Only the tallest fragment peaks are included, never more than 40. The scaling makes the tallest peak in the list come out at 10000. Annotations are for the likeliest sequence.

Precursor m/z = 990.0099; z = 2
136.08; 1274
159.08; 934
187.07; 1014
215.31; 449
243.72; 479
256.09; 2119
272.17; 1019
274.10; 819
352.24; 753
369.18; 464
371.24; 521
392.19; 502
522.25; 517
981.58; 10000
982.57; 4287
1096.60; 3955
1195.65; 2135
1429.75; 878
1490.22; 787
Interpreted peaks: 272.17 = y2 | 371.24 = y3 | 981.58 = y9 | 1096.60 = y10 | 1195.65 = y11 | 1429.75 = y13 | 187.07 = b2 | 274.10 = b3 | 256.09 = b3-H2O | 369.18 = b4-H2O | 159.08 = a2 | 136.08 = imm(Y)
Suggested sequence: DASLYSFVDPSLLAEVPR
Confidence: 90%
Mods: none; Precursor mass error: +0.2 ppm; Intensity explained: 76%; Backbone bonds with an ion: 8 of 17; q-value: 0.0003; Protein: Clu domain-containing protein (Tb08.4A8.470, Q57UX4); Species: Trypanosoma brucei; Measured neutral mass: 1978.005 Da

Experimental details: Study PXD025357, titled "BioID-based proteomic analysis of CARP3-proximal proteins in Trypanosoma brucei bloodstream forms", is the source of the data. The material is from Trypanosoma brucei. The sample: material: cells; time: bloodstream form. The protease used was trypsin. Acquisition was done on Q Exactive. Where isotope peaks gave a fragment's charge, it was converted to its singly charged m/z.